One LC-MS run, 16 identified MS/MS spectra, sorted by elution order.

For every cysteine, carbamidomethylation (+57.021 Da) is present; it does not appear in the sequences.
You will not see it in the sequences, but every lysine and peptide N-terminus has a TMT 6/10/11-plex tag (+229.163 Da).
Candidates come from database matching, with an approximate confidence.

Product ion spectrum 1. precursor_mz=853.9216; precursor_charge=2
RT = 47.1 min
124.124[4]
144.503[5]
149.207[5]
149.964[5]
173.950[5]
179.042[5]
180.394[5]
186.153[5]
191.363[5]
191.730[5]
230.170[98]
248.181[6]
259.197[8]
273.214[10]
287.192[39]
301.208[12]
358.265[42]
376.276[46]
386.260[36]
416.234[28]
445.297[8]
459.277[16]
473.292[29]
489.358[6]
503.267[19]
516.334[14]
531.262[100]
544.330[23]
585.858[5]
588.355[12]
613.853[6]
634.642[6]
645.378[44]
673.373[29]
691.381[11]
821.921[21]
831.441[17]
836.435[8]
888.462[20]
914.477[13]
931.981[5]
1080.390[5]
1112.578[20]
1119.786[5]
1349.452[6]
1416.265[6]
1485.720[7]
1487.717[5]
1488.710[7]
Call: ADDPTM[Oxidation]GEGPDK
Probability: 0.99
Other possibilities: none found
Error: +3.0 ppm
Matched intensity: 60%
Fragment ions: 376.276 = y1, 588.355 = y3, 645.378 = y4, 831.441 = y6, 301.208 = b1, 416.234 = b2, 531.262 = b3, 358.265 = y1-H2O, 473.292 = y2-H2O, 914.477 = y7-CH4SO, 1112.578 = y9-CH4SO, 273.214 = a1, 503.267 = a3, 821.921 = p-CH4SO^2, 230.170 = whole tag

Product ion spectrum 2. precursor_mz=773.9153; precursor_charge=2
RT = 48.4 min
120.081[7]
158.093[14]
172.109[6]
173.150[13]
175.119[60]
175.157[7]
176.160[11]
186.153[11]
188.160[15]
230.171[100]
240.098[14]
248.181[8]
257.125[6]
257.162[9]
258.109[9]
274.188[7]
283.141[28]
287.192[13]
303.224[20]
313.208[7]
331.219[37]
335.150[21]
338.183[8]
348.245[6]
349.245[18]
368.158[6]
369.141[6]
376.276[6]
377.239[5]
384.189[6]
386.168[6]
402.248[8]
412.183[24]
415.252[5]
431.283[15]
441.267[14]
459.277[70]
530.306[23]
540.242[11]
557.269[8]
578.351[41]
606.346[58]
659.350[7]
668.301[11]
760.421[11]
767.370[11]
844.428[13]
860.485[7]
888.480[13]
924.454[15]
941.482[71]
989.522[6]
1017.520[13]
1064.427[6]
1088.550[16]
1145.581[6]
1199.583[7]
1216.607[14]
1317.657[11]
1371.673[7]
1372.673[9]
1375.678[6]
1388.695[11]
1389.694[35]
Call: TQFPGQEQQVR
Probability: 0.99
Other possibilities: none found
Error: +3.7 ppm
Matched intensity: 74%
Fragment ions: 175.119 = y1, 274.188 = y2, 402.248 = y3, 530.306 = y4, 659.350 = y5, 844.428 = y7, 941.482 = y8, 1088.550 = y9, 1216.607 = y10, 331.219 = b1, 459.277 = b2, 606.346 = b3, 760.421 = b5, 888.480 = b6, 1017.520 = b7, 1145.581 = b8, 158.093 = y1-NH3, 257.162 = y2-NH3, 924.454 = y8-NH3, 1199.583 = y10-NH3, 441.267 = b2-H2O, 303.224 = a1, 431.283 = a2, 578.351 = a3, 860.485 = a6, 989.522 = a7, 240.098 = internal QE-H2O, 257.125 = internal QQ, 258.109 = internal QE, 283.141 = internal PGQ, 368.158 = internal QEQ-H2O, 386.168 = internal QEQ, 412.183 = internal PGQE, 540.242 = internal PGQEQ, 668.301 = internal PGQEQQ, 120.081 = imm. F, 230.171 = whole tag

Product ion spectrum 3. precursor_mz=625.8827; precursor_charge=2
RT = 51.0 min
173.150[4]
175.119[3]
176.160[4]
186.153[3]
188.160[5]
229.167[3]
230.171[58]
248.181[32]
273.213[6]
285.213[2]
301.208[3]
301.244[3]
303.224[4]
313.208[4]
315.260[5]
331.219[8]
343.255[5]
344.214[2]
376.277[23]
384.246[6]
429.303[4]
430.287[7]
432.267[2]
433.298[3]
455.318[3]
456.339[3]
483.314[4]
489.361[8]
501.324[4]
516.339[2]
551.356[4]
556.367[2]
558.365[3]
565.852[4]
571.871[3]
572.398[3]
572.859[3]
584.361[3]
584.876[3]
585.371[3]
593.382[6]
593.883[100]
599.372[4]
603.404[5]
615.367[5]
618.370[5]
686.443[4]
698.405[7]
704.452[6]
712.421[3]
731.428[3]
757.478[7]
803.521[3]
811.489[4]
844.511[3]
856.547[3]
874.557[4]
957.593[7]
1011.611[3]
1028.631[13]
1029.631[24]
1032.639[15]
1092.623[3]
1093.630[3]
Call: M[Oxidation]AVTNLK
Probability: 0.90
Other possibilities: none found
Error: +3.1 ppm
Matched intensity: 49%
Fragment ions: 376.277 = y1, 489.361 = y2, 603.404 = y3, 704.452 = y4, 803.521 = y5, 874.557 = y6, 686.443 = y4-H2O, 344.214 = y4-NH3^2, 856.547 = y6-H2O, 384.246 = b2-CH4SO, 483.314 = b3-CH4SO, 584.361 = b4-CH4SO, 698.405 = b5-CH4SO, 811.489 = b6-CH4SO, 593.883 = p-CH4SO^2, 230.171 = whole tag

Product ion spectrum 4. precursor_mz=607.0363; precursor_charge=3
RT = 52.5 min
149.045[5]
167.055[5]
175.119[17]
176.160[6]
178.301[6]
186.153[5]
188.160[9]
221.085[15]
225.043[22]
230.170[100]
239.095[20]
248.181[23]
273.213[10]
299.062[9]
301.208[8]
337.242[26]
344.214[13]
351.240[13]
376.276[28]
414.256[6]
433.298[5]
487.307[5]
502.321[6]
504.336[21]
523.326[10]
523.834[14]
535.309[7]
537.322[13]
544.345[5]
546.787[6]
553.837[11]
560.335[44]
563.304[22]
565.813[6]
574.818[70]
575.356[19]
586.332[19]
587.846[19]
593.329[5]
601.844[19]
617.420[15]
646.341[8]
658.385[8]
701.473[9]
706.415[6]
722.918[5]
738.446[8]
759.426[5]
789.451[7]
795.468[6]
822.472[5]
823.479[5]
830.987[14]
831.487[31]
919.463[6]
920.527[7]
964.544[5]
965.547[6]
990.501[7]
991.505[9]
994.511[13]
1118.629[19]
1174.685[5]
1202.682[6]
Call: NKPTSSELQK
Probability: 0.99
Other possibilities: none found
Error: +2.8 ppm
Matched intensity: 33%
Fragment ions: 376.276 = y1, 504.336 = y2, 617.420 = y3, 920.527 = y6, 1118.629 = y8, 738.446 = y9^2, 344.214 = b1, 701.473 = b2, 351.240 = b2^2, 537.322 = b6^2, 1202.682 = b7, 601.844 = b7^2, 658.385 = b8^2, 487.307 = y2-NH3, 593.329 = b7-NH3^2, 1174.685 = a7, 230.170 = whole tag

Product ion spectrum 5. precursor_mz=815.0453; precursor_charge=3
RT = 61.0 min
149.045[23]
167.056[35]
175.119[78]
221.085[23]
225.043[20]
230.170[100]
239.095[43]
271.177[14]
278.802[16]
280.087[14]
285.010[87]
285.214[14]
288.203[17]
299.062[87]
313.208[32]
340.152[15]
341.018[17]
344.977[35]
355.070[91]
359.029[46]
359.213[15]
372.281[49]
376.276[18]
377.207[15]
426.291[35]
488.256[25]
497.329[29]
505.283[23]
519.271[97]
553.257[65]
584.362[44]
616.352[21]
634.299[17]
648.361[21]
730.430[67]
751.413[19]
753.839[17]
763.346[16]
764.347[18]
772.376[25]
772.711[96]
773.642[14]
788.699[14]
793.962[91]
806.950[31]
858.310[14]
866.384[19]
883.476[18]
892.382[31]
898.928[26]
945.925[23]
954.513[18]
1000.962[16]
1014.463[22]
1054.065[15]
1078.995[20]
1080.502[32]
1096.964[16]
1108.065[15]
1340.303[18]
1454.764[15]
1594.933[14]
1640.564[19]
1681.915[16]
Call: M[Oxidation]IASPEGSETM[Oxidation]REEDACLR
Probability: 0.90
Other possibilities: none found
Error: +4.6 ppm
Matched intensity: 26%
Fragment ions: 175.119 = y1, 288.203 = y2, 519.271 = y4, 634.299 = y5, 763.346 = y6, 892.382 = y7, 377.207 = b1, 648.361 = b4, 271.177 = y2-NH3, 426.291 = b2-CH4SO, 497.329 = b3-CH4SO, 584.362 = b4-CH4SO, 954.513 = b8-CH4SO, 230.170 = whole tag

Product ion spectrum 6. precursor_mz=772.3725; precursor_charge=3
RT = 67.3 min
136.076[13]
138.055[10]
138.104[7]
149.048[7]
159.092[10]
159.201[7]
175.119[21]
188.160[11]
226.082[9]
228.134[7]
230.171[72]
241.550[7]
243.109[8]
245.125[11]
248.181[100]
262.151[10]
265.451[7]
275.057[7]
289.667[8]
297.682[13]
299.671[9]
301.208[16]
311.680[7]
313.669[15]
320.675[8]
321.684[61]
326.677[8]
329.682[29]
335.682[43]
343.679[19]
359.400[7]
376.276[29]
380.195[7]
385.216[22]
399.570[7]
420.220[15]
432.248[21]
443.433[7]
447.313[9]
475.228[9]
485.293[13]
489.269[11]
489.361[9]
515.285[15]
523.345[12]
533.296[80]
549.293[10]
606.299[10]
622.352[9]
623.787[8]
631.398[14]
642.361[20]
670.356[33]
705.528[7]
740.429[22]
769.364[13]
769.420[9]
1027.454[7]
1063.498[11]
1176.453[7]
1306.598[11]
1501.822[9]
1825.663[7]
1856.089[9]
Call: AMTHVINQGM[Oxidation]AM[Oxidation]YWGTSR
Probability: 0.99
Other possibilities: none found
Error: +4.2 ppm
Matched intensity: 42%
Fragment ions: 175.119 = y1, 262.151 = y2, 420.220 = y4, 606.299 = y5, 769.364 = y6, 301.208 = b1, 432.248 = b2, 533.296 = b3, 670.356 = b4, 335.682 = b4^2, 769.420 = b5, 385.216 = b5^2, 245.125 = y2-NH3, 515.285 = b3-H2O, 326.677 = b4-H2O^2, 642.361 = a4, 136.076 = imm. Y, 159.092 = imm. W, 230.171 = whole tag

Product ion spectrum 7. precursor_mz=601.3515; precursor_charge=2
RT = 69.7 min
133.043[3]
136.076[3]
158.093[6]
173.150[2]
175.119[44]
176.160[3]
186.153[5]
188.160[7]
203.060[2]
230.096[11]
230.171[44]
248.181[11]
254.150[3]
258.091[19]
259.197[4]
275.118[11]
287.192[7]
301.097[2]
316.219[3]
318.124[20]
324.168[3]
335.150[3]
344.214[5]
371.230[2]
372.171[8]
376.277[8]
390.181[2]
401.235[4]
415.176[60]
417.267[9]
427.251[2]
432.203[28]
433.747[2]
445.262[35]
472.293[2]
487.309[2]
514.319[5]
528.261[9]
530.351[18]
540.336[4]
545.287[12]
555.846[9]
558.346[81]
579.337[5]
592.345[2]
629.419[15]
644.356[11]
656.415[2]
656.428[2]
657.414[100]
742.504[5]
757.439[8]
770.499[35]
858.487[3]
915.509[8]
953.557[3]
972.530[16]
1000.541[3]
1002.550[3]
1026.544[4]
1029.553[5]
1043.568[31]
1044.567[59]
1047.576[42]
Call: GGTIVLPCR
Probability: 0.99
Other possibilities: none found
Error: +2.7 ppm
Matched intensity: 70%
Fragment ions: 175.119 = y1, 335.150 = y2, 432.203 = y3, 545.287 = y4, 644.356 = y5, 757.439 = y6, 858.487 = y7, 915.509 = y8, 287.192 = b1, 344.214 = b2, 445.262 = b3, 558.346 = b4, 657.414 = b5, 770.499 = b6, 158.093 = y1-NH3, 318.124 = y2-NH3, 415.176 = y3-NH3, 528.261 = y4-NH3, 427.251 = b3-H2O, 540.336 = b4-H2O, 259.197 = a1, 316.219 = a2, 417.267 = a3, 530.351 = a4, 629.419 = a5, 742.504 = a6, 592.345 = p-H2O^2, 230.096 = internal PC-CO, 258.091 = internal PC, 371.230 = internal GTIV, 133.043 = imm. C(cam), 230.171 = whole tag

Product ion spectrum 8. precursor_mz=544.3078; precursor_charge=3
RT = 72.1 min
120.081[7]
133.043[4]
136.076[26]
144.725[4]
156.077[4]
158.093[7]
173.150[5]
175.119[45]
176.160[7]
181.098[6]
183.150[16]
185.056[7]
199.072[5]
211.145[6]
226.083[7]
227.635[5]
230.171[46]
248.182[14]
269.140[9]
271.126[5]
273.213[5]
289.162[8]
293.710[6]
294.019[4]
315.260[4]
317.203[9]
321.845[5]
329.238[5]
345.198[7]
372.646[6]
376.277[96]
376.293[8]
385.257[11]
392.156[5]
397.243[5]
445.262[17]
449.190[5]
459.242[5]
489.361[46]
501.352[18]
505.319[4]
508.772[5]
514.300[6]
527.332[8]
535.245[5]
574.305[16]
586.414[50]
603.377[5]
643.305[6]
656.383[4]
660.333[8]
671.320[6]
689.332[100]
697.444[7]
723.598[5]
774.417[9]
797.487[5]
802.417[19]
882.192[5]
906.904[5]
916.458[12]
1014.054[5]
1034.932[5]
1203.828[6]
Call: SQEDLNEPIK
Probability: 0.99
Other possibilities: none found
Error: +2.2 ppm
Matched intensity: 57%
Fragment ions: 376.277 = y1, 489.361 = y2, 586.414 = y3, 293.710 = y3^2, 317.203 = b1, 445.262 = b2, 574.305 = b3, 689.332 = b4, 802.417 = b5, 916.458 = b6, 697.444 = y4-H2O, 671.320 = b4-H2O, 774.417 = a5, 183.150 = internal PI-CO, 211.145 = internal PI, 230.171 = whole tag

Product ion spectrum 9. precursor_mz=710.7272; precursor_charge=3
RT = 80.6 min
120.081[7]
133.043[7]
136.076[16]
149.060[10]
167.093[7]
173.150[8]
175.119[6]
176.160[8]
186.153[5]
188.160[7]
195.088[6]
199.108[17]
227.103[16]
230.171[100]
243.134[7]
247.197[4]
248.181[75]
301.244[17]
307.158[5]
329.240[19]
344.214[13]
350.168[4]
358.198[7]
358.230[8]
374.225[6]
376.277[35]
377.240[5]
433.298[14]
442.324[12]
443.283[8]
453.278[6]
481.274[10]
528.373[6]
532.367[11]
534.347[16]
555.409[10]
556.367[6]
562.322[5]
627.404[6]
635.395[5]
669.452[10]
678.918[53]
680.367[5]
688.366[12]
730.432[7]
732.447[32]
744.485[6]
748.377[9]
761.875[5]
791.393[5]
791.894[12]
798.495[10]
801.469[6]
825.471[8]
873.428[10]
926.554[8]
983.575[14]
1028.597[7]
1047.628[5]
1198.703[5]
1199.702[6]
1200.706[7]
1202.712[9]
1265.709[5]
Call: VLLNEQGHYDPTTGK
Probability: 0.99
Other possibilities: none found
Error: +3.5 ppm
Matched intensity: 40%
Fragment ions: 376.277 = y1, 433.298 = y2, 534.347 = y3, 635.395 = y4, 732.447 = y5, 329.240 = b1, 442.324 = b2, 555.409 = b3, 669.452 = b4, 798.495 = b5, 926.554 = b6, 983.575 = b7, 301.244 = a1, 136.076 = imm. Y, 230.171 = whole tag

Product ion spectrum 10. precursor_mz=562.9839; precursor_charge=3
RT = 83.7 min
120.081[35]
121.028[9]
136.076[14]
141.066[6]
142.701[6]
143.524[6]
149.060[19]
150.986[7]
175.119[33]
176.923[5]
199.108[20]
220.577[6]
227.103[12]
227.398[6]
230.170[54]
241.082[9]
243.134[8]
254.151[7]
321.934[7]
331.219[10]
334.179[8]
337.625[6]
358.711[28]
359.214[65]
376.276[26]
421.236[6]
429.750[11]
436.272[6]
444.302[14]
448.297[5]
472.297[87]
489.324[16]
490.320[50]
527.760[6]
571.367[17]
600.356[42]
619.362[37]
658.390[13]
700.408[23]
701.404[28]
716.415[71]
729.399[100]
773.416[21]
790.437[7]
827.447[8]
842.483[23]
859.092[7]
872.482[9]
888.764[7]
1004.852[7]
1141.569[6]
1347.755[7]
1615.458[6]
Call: ELQELEPENK
Probability: 0.99
Other possibilities: none found
Error: +3.4 ppm
Matched intensity: 65%
Fragment ions: 376.276 = y1, 490.320 = y2, 619.362 = y3, 716.415 = y4, 358.711 = y4^2, 359.214 = b1, 472.297 = b2, 600.356 = b3, 729.399 = b4, 842.483 = b5, 827.447 = y5-H2O, 331.219 = a1, 444.302 = a2, 701.404 = a4, 199.108 = internal EP-CO, 227.103 = internal EP, 243.134 = internal EL, 230.170 = whole tag

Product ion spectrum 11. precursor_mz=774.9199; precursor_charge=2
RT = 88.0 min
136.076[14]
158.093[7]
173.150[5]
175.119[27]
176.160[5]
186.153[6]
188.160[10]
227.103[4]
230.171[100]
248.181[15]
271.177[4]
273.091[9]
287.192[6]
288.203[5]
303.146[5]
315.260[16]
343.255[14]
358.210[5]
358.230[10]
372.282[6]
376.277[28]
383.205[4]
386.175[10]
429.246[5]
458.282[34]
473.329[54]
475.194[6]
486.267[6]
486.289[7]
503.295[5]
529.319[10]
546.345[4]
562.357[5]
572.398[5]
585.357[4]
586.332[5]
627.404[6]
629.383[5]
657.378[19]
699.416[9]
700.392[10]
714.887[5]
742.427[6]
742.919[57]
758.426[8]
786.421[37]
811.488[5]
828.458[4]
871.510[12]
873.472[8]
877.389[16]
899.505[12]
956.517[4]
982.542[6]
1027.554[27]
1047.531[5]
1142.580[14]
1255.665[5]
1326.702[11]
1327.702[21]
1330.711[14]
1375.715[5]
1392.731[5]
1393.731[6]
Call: IDAQEIM[Oxidation]QSLR
Probability: 0.99
Other possibilities: none found
Error: +4.7 ppm
Matched intensity: 56%
Fragment ions: 175.119 = y1, 288.203 = y2, 503.295 = y4, 343.255 = b1, 458.282 = b2, 529.319 = b3, 657.378 = b4, 786.421 = b5, 899.505 = b6, 158.093 = y1-NH3, 271.177 = y2-NH3, 358.210 = y3-NH3, 486.267 = y4-NH3, 586.332 = y5-CH4SO, 699.416 = y6-CH4SO, 828.458 = y7-CH4SO, 956.517 = y8-CH4SO, 1027.554 = y9-CH4SO, 1142.580 = y10-CH4SO, 982.542 = b7-CH4SO, 315.260 = a1, 629.383 = a4, 758.426 = a5, 871.510 = a6, 742.919 = p-CH4SO^2, 230.171 = whole tag

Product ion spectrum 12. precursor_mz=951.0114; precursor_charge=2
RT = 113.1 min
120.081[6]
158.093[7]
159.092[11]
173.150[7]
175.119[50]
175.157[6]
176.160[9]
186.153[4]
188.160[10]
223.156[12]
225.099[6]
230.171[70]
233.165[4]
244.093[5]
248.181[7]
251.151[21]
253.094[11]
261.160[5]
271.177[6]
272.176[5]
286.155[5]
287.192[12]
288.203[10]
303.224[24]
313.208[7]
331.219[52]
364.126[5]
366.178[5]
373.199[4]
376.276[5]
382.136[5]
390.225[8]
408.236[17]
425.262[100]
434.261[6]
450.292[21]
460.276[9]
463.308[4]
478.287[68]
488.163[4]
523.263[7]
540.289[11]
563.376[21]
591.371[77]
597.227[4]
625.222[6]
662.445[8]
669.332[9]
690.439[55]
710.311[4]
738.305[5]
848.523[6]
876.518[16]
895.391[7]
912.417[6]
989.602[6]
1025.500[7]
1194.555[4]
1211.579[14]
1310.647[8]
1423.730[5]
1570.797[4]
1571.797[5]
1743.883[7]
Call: TFLVWINEEDHLR
Probability: 0.99
Other possibilities: none found
Error: +1.9 ppm
Matched intensity: 87%
Fragment ions: 175.119 = y1, 288.203 = y2, 425.262 = y3, 540.289 = y4, 669.332 = y5, 912.417 = y7, 1025.500 = y8, 1211.579 = y9, 1310.647 = y10, 1423.730 = y11, 1570.797 = y12, 331.219 = b1, 478.287 = b2, 591.371 = b3, 690.439 = b4, 876.518 = b5, 989.602 = b6, 158.093 = y1-NH3, 271.177 = y2-NH3, 408.236 = y3-NH3, 523.263 = y4-NH3, 895.391 = y7-NH3, 1194.555 = y9-NH3, 460.276 = b2-H2O, 303.224 = a1, 450.292 = a2, 563.376 = a3, 662.445 = a4, 848.523 = a5, 223.156 = internal HL-CO, 225.099 = internal DH-CO, 233.165 = internal FL-CO, 244.093 = internal NE, 251.151 = internal HL, 253.094 = internal DH, 261.160 = internal FL, 286.155 = internal VW, 364.126 = internal EDH-H2O, 366.178 = internal DHL, 382.136 = internal EDH, 488.163 = internal NEED, 120.081 = imm. F, 159.092 = imm. W, 230.171 = whole tag, 1571.797 = y12 iso1

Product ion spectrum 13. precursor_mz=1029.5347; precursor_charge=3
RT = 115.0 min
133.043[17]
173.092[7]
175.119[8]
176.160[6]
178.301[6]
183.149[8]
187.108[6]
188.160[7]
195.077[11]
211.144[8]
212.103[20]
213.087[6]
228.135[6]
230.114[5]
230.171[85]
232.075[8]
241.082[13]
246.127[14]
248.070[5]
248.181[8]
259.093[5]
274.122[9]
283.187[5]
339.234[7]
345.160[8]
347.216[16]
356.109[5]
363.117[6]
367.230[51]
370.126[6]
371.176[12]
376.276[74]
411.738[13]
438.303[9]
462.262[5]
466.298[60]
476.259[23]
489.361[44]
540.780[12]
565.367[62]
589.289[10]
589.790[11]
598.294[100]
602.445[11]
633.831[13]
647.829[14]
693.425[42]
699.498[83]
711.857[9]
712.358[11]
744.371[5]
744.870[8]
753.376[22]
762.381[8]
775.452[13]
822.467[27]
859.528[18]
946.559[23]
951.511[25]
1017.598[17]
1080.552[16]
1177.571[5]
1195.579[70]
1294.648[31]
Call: HVVQEEEDVQTAMACLASCPLLK
Probability: 0.99
Other possibilities: none found
Error: +5.5 ppm
Matched intensity: 91%
Fragment ions: 376.276 = y1, 489.361 = y2, 602.445 = y3, 699.498 = y4, 859.528 = y5, 946.559 = y6, 1017.598 = y7, 367.230 = b1, 466.298 = b2, 565.367 = b3, 283.187 = b3^2, 693.425 = b4, 347.216 = b4^2, 822.467 = b5, 411.738 = b5^2, 951.511 = b6, 476.259 = b6^2, 1080.552 = b7, 540.780 = b7^2, 1195.579 = b8, 598.294 = b8^2, 1294.648 = b9, 647.829 = b9^2, 711.857 = b10^2, 762.381 = b11^2, 1177.571 = b8-H2O, 589.289 = b8-H2O^2, 753.376 = b11-H2O^2, 339.234 = a1, 438.303 = a2, 173.092 = internal TA, 183.149 = internal PL-CO, 211.144 = internal PL, 212.103 = internal QT-H2O, 228.135 = internal VQ, 230.114 = internal QT, 232.075 = internal AC, 241.082 = internal EE-H2O, 246.127 = internal CL-CO, 248.070 = internal SC, 259.093 = internal EE, 274.122 = internal CL, 345.160 = internal ACL, 363.117 = internal MAC, 371.176 = internal CPL, 133.043 = imm. C(cam), 230.171 = whole tag, 589.790 = b8-H2O^2 iso1, 712.358 = b10^2 iso1

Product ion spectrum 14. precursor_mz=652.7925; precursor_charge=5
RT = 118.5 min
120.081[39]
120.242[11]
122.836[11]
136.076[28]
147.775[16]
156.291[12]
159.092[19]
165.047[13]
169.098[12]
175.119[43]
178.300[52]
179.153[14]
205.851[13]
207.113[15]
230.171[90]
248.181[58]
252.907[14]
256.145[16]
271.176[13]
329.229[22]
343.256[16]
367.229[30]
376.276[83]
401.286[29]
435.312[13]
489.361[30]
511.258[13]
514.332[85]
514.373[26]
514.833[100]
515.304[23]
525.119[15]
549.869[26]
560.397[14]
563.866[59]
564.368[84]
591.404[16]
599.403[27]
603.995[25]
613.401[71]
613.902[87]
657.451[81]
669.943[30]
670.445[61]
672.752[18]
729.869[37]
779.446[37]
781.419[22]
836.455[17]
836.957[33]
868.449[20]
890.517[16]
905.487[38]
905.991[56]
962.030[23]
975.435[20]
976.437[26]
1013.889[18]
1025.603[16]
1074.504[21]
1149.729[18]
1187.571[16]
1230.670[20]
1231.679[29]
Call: LTKPEVVIIHDAVRPFVEEDILLR
Probability: 0.90
Other possibilities: none found
Error: +4.6 ppm
Matched intensity: 38%
Fragment ions: 175.119 = y1, 401.286 = y3, 514.373 = y4, 1230.670 = y10, 836.455 = y14^2, 343.256 = b1, 514.332 = b5^2, 563.866 = b6^2, 613.401 = b7^2, 669.943 = b8^2, 271.176 = y2-NH3, 120.081 = imm. F, 230.171 = whole tag, 514.833 = b5^2 iso1, 613.902 = b7^2 iso1, 836.957 = y14^2 iso1, 1231.679 = y10 iso1

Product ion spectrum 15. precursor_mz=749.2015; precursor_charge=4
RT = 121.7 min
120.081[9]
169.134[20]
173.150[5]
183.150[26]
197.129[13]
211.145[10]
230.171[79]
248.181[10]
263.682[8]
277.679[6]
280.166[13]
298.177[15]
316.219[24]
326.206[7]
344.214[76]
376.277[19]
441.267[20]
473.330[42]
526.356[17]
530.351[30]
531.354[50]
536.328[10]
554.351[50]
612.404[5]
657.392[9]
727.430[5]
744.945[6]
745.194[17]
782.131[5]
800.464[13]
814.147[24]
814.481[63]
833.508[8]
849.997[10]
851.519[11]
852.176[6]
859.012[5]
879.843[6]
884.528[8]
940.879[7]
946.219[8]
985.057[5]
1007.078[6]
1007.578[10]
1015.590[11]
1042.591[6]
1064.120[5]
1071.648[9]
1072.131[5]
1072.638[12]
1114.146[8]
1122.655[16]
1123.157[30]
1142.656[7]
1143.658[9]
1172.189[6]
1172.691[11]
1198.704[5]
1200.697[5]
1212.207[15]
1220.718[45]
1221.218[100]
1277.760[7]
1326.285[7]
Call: NPLPVTLTNVVFRLEGSGLQRPK
Probability: 0.99
Other possibilities: none found
Error: +5.9 ppm
Matched intensity: 81%
Fragment ions: 376.277 = y1, 473.330 = y2, 1071.648 = y8, 536.328 = y8^2, 1200.697 = y9, 657.392 = y10^2, 1015.590 = y16^2, 1072.131 = y17^2, 1122.655 = y18^2, 1172.189 = y19^2, 1220.718 = y20^2, 814.147 = y20^3, 344.214 = b1, 441.267 = b2, 554.351 = b3, 851.519 = b6, 612.404 = y3-NH3, 800.464 = y12-NH3^2, 849.997 = y13-NH3^2, 1007.078 = y16-NH3^2, 1114.146 = y18-NH3^2, 1212.207 = y20-NH3^2, 833.508 = b6-H2O, 316.219 = a1, 526.356 = a3, 744.945 = p-NH3^4, 169.134 = internal PV-CO, 183.150 = internal PL-CO, 197.129 = internal PV, 211.145 = internal PL, 280.166 = internal PVT-H2O, 298.177 = internal PVT, 120.081 = imm. F, 230.171 = whole tag, 745.194 = p-NH3^4 iso1, 814.481 = y20^3 iso1, 1007.578 = y16-NH3^2 iso1, 1072.638 = y17^2 iso1, 1123.157 = y18^2 iso1, 1172.691 = y19^2 iso1, 1221.218 = y20^2 iso1

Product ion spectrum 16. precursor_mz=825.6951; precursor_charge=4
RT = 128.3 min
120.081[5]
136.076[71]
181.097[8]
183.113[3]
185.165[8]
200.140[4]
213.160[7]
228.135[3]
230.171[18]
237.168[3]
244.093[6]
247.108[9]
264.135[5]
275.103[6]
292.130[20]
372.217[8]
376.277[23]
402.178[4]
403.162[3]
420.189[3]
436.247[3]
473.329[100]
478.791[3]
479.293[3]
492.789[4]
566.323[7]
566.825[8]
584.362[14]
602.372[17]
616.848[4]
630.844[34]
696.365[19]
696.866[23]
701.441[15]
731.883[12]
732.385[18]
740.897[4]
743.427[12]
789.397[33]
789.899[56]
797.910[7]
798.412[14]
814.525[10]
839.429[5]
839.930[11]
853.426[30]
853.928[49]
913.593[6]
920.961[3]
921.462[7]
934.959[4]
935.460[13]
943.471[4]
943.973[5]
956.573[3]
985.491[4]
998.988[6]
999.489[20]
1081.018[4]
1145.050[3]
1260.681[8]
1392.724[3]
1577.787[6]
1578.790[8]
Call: ERLDQLFEMADQYQYQVVLVEPK
Probability: 0.99
Other possibilities: none found
Error: +6.0 ppm
Matched intensity: 82%
Fragment ions: 376.277 = y1, 473.329 = y2, 237.168 = y2^2, 602.372 = y3, 701.441 = y4, 814.525 = y5, 913.593 = y6, 743.427 = b4, 372.217 = b4^2, 436.247 = b5^2, 492.789 = b6^2, 566.323 = b7^2, 1260.681 = b8, 630.844 = b8^2, 696.365 = b9^2, 731.883 = b10^2, 1577.787 = b11, 789.397 = b11^2, 853.426 = b12^2, 934.959 = b13^2, 998.988 = b14^2, 584.362 = y3-H2O, 185.165 = internal VL-CO, 200.140 = internal QV-CO, 213.160 = internal VL, 228.135 = internal QV, 244.093 = internal DQ, 264.135 = internal QY-CO, 292.130 = internal QY, 420.189 = internal QYQ, 120.081 = imm. F, 136.076 = imm. Y, 230.171 = whole tag, 566.825 = b7^2 iso1, 696.866 = b9^2 iso1, 732.385 = b10^2 iso1, 789.899 = b11^2 iso1, 853.928 = b12^2 iso1, 1578.790 = b11 iso1

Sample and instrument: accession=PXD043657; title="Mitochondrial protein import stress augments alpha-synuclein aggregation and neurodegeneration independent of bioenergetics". The sample was sourced from Mus musculus. The proteins underwent trypsin digestion. Source instrument: Orbitrap Fusion Lumos.